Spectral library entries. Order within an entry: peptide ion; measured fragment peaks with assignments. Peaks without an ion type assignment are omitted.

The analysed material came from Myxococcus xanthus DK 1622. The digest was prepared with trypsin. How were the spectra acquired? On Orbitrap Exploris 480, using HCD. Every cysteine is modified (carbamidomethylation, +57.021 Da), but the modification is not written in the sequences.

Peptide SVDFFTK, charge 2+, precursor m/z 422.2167
302.136 3 b3
377.219 3 y3-18
395.229 19 y3
410.173 11 DFF internal
511.220 7 DFFT internal
524.290 2 y4-18
525.274 3 y4-17
542.298 16 y4
639.317 7 y5-18
657.324 100 y5
756.393 5 y6
Estimated confidence: 0.98

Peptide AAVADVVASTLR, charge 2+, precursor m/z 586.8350
285.194 4 a4
286.140 24 VAD internal
288.202 3 y2
313.188 11 b4
385.209 7 VADV internal
389.250 5 y3
400.221 3 a5
410.202 7 b5-18
428.211 20 b5
476.285 20 y4
499.289 5 a6
527.286 12 b6
547.320 55 y5
626.351 2 b7
646.389 90 y6
745.458 40 y7
860.485 75 y8
914.485 2 y9-17
931.519 100 y9
1030.585 14 y10
Estimated confidence: 0.99

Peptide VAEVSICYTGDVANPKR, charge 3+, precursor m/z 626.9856
272.159 8 a3
296.107 18 CY-28 internal
298.141 11 EVS-18 internal
300.156 88 b3
316.153 6 EVS internal
324.102 9 CY internal
361.155 17 SIC internal
371.232 10 a4
387.187 7 AEVS internal
399.225 10 b4
400.269 33 y3
425.150 10 CYT internal
428.737 6 y8^2
468.244 8 b5-18
479.262 12 y9^2
486.260 5 b5
514.313 18 y4
560.793 22 y10^2
585.347 29 y5
631.802 11 y11-18^2
632.301 13 y11-17^2
640.807 100 y11^2
684.417 22 y6
697.348 35 y12^2
731.866 7 y13-18^2
740.865 91 y13^2
790.400 43 y14^2
799.439 13 y7
845.916 10 y15-18^2
854.920 38 y15^2
856.465 57 y8
890.439 29 y16^2
957.512 68 y9
1120.577 51 y10
1280.608 45 y11
1480.738 8 y13
Estimated confidence: 0.99

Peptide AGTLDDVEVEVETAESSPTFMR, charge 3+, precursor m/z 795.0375
284.126 6 ETA-18 internal
302.134 10 ETA internal
306.159 11 y2
315.204 5 a4
325.189 8 b4-18
326.168 18 y5^2
343.199 5 b4
344.148 7 LDD internal
358.160 10 EVE internal
440.217 7 b5-18
453.231 7 y3
457.230 7 VEVE internal
458.229 9 b5
554.274 8 y4
555.242 12 b6-18
573.251 9 b6
651.329 94 y5
654.312 18 b7-18
669.310 6 y12-17^2
672.321 20 b7
738.361 62 y6
773.365 4 a8
783.354 18 b8-18
801.362 24 b8
825.393 100 y7
882.421 17 b9-18
900.431 24 b9
936.427 9 y8-18
954.436 91 y8
1007.460 5 y9-18
1011.464 19 b10-18
1025.472 41 y9
1029.474 45 b10
1110.523 9 b11-18
1126.521 36 y10
1128.535 28 b11
1237.543 9 y11-18
1239.565 7 b12-18
1255.564 20 y11
1257.582 14 b12
1340.619 9 b13-18
1354.631 4 y12
Estimated confidence: 0.99

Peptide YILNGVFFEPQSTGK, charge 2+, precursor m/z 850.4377
271.140 9 NGV internal
277.155 50 b2
285.157 10 LNG internal
305.182 6 y3
384.226 5 LNGV internal
390.238 7 b3
392.214 11 y4
502.265 6 y5-18
544.278 8 b5-17
561.301 6 b5
599.320 6 y6-18
617.325 76 y6
632.378 5 a6
643.340 10 b6-17
660.365 4 b6
703.367 4 y13-18^2
728.361 8 y7-18
746.367 18 y7
841.426 4 prec-18^2
841.929 10 prec-17^2
893.436 39 y8
1040.505 100 y9
1139.576 17 y10
1196.592 34 y11
1310.633 37 y12
1406.701 9 y13-17
1423.725 26 y13
Estimated confidence: 0.99